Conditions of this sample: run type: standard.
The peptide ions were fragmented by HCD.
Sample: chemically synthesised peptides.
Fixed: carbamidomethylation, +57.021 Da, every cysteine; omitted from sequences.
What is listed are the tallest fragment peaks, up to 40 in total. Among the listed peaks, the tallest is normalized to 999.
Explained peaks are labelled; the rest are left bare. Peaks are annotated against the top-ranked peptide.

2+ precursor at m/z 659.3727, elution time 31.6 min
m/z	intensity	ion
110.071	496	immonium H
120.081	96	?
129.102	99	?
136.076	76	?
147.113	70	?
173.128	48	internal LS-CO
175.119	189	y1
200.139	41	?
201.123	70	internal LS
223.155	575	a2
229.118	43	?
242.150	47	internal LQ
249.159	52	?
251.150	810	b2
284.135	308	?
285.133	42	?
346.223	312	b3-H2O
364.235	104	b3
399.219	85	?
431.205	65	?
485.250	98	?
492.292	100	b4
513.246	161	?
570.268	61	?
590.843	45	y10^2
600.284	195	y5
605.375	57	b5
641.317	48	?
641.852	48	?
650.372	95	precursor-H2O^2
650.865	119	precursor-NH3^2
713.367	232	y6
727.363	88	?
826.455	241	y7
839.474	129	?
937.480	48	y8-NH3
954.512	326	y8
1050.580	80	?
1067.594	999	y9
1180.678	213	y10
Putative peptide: HLLQLLSNSHR [99%]
Modified residues: none
Chemical formula: C57H96N20O16
Error: -0.4 ppm
Explained intensity: 76%
Precursor neutral mass: 1316.731 Da
Order taken from the database: S7-H10